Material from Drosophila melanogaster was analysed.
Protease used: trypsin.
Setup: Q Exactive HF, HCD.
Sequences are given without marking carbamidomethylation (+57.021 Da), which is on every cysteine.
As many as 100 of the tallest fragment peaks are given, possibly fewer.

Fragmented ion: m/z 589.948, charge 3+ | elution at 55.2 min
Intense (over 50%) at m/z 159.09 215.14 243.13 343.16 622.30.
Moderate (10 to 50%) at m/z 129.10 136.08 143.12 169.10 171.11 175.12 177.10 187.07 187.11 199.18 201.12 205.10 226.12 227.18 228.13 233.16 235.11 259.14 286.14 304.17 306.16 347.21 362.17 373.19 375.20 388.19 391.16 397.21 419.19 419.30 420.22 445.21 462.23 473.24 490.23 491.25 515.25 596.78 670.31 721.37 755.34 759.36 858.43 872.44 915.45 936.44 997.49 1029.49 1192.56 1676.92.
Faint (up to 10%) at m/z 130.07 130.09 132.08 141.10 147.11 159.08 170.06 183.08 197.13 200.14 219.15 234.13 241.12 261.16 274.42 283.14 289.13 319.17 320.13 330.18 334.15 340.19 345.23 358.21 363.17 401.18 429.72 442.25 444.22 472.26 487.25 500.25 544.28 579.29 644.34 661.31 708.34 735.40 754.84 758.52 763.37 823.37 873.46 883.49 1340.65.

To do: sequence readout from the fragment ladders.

In neutral form, the 3+ precursor at m/z 589.948 has a mass of 1766.822 Da.

y series, C-terminal residue first, counted from water plus a proton (19.018):
y1 175.12: +156.10 = R
y3 319.17: +144.05 = a mass that would fit G + S
y4 420.22: +101.05 = T
y5 491.25: +71.03 = A
y6 622.30: +131.05 = M
y7 721.37: +99.07 = V
y8 858.43: +137.06 = H
y9 915.45: +57.02 = G
y10 1029.49: +114.04 = N
y11 1192.56: +163.07 = Y
MH+ minus the last y ion: 575.27 = a gap (residues unknown)

That gives {575.27}YNGHVMAT{144.05}R; these steps do not settle the rest.

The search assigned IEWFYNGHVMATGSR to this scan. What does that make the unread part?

575.27 Da is IEWF, whose residues add up to 575.274.
144.05 Da is GS, whose residues add up to 144.053.
Its calculated mass is 1766.820 Da, and the precursor gives 1766.822.

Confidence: very high, 99%
Annotated peaks:
| m/z | ion |
|---|---|
| 136.08 | Imm-Y |
| 159.09 | Imm-W |
| 175.12 | y1 |
| 215.14 | a2 |
| 243.13 | b2 |
| 319.17 | y3 |
| 420.22 | y4 |
| 429.72 | y8++ |
| 491.25 | y5 |
| 515.25 | y10++ |
| 596.78 | y11++ |
| 622.30 | y6 |
| 661.31 | y12-H2O++ |
| 670.31 | y12++ |
| 721.37 | y7 |
| 754.84 | y13-NH3++ |
| 858.43 | y8 |
| 915.45 | y9 |
| 1029.49 | y10 |
| 1192.56 | y11 |